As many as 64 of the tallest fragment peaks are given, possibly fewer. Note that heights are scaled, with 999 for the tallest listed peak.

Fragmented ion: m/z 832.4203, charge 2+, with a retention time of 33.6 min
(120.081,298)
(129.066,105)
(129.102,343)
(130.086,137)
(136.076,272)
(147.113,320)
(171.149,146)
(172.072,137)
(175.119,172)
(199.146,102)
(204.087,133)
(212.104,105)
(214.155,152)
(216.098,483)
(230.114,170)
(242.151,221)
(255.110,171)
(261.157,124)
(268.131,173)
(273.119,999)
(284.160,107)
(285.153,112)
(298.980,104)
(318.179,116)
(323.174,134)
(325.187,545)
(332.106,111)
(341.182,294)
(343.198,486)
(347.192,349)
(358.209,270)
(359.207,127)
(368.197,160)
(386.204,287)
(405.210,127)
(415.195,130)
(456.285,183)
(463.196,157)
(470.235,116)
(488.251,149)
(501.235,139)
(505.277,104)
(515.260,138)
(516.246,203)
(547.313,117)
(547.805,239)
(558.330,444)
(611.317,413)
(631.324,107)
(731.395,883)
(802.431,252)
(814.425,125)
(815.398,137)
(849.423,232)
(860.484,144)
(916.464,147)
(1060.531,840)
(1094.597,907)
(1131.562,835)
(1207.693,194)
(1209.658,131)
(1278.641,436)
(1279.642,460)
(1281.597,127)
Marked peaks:
147.113,y(1) +K
347.192,y(3) +AE
547.313,y(5) +TV
731.395,y(7) +PS
802.431,y(8) +A
1060.531,y(11) +GSN
1131.562,y(12) +A
1278.641,y(13) +F
216.098,b(2) +TN
273.119,b(3) +G
386.204,b(4) +L
129.102,y(1)-H2O
130.086,y(1)-NH3
255.110,b(3)-H2O
368.197,b(4)-H2O
515.260,b(5)-H2O
516.246,b(5)-NH3
358.209,a(4)
129.066,AG internal
172.072,NG internal
318.179,GLF internal
120.081,imm F
1279.642,y(13) M+1
Proposed sequence: TNGLFAGSNAPSTVAEK
Confidence: secure
Modified residues: none
Calculated mass: 1662.8213 Da
Mass error: +2.8 ppm
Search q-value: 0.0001
Neutral mass: 1662.826 Da
Order not fixed by the main ion series: T1-N2, G7-N9, P11-S12, T13-V14, A15-E16

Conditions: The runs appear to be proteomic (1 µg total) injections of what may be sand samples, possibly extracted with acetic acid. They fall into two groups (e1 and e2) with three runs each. The protease here was trypsin. Fragmentation was carried out by HCD.